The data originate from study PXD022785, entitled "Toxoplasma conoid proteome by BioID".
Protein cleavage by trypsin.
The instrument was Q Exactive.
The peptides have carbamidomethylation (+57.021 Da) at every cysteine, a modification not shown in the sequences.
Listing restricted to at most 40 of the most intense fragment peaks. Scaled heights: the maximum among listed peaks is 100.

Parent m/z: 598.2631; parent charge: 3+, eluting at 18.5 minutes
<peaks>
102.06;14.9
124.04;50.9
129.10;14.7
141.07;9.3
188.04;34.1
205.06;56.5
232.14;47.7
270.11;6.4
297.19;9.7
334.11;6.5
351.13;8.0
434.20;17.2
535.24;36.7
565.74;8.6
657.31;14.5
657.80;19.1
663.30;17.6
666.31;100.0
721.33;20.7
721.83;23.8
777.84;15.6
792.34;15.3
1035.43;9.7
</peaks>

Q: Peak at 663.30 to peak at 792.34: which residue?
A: The two peaks differ by 129.04; this matches glutamate (E), residue mass 129.04.

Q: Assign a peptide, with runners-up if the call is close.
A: GM(ox)EQPAKNEEQTSDGR (confidence 99%)

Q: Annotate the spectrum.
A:
102.06,E immonium
141.07,b2-CH4SO+
205.06,b2+
232.14,y2+
270.11,b3-CH4SO+
297.19,PAK internal
334.11,b3+
434.20,y4+
535.24,y5+
565.74,b10++
657.31,y12-H2O++
657.80,y12-NH3++
663.30,y6+
666.31,y12++
721.33,y13-H2O++
721.83,y13-NH3++
792.34,y7+
1035.43,y9+

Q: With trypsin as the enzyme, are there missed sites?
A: 1 missed: after K7.